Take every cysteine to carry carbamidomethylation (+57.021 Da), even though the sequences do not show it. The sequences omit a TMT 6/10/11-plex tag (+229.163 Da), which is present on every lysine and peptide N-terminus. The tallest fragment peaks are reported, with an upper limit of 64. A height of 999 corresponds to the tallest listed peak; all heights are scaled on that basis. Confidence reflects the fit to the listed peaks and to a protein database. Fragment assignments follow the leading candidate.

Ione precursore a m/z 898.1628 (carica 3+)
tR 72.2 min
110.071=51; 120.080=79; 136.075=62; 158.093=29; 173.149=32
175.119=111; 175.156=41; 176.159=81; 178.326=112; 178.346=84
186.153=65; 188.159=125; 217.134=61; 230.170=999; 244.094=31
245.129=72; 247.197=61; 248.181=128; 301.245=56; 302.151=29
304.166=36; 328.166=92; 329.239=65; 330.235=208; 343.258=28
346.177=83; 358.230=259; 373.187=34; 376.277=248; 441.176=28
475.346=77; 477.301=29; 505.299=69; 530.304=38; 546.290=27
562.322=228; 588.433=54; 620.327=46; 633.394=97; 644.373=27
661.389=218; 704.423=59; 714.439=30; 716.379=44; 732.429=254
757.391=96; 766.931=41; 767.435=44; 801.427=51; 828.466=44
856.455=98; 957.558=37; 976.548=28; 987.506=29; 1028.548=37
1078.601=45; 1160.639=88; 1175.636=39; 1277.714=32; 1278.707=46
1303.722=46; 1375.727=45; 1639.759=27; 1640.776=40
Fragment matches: 120.080 imm(F) | 230.170 intact tag | 304.166 internal-FGV | 328.166 internal-PFT-H2O | 330.235 a1 | 346.177 internal-PFT | 358.230 b1 | 376.277 y1 | 475.346 y2 | 477.301 a2 | 505.299 b2 | 562.322 b3 | 588.433 y3 | 633.394 a4 | 661.389 b4 | 732.429 b5 | 766.931 b12²⁺ | 767.435 b12²⁺ iso1 | 976.548 b7 | 1160.639 y8
Leading candidate: QFGVAPFTIARN(deam)ADQEELVK
Confidence: 95%
Modifications: deamidation on N12
Molecular formula: C116[13C]8H196N28[15N]2O36
Mass error: +1.0 ppm
Explained intensity: 58%
Bond coverage: 10 of 19
Protein's organism: Homo sapiens
Observed mass: 2691.467 Da

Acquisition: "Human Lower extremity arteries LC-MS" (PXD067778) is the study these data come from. The sample is from Homo sapiens. The sample: material: lower extremity artery. Protease for the digest: trypsin. Fragment spectra were generated by HCD and measured on TripleTOF 5600.